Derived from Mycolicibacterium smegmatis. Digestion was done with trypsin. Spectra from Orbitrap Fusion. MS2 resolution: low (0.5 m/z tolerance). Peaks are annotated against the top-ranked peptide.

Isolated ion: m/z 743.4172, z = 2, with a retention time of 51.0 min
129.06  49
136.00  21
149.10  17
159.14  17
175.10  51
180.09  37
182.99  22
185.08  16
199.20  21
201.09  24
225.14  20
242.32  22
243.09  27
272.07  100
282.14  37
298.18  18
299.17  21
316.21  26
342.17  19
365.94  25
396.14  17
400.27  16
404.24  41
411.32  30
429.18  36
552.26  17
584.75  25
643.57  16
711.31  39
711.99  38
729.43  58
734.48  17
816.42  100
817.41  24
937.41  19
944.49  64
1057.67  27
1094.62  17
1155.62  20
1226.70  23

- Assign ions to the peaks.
  816.42 y7
272.07 a3
944.49 y8
729.43 y6
175.10 y1
404.24 y3
282.14 b3-H2O
429.18 b4
1057.67 y9
201.09 b2
817.41 y7 M+1
182.99 b2-H2O
1155.62 a11
734.48 parent-H2O(2+)
643.57 y11(2+)

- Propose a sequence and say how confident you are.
  LSVELKSPLDTQR 0.99

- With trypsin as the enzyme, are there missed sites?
  Missed cleavage count: 1; located after K6.